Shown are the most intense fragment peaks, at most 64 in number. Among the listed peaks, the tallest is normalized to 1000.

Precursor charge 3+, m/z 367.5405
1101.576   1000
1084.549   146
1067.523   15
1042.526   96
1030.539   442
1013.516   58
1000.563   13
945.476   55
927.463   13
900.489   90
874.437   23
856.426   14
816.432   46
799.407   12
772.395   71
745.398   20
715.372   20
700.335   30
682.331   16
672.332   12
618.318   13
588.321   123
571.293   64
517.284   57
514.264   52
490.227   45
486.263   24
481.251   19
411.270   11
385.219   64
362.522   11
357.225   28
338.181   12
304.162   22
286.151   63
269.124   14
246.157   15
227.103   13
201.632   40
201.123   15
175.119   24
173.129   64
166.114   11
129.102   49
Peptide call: TVKGPKGEER, 90%
PTMs: none
Error: +1.0 ppm
Share of listed intensity explained: 14%
Backbone bonds with an ion: 7 of 9
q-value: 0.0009
Protein's organism: Homo sapiens
Observed mass: 1099.600 Da
Order not fixed by the main ion series: T1-V2, G7-E8
Identified fragments: a(2) 173.129; y(1) 175.119; b(2) 201.123; y(2)-H2O 286.151; y(2) 304.162; y(4) 490.227; y(5) 618.318; y(6) 715.372; y(7) 772.395; y(8) 900.489

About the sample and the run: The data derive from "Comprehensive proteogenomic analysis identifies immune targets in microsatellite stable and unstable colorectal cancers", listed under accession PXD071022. The sample under study is from Homo sapiens. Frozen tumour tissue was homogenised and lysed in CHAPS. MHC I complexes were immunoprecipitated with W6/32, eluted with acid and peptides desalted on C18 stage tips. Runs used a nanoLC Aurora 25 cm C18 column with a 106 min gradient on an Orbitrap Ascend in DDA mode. Conditions of this sample: material: primary tumor tissue (colon); clinical group: colorectal adenocarcinoma; extract: HLA class I peptides (W6/32 immunoprecipitation). The experiment did not involve protease digestion of the sample. What were the spectra measured on? Orbitrap Ascend.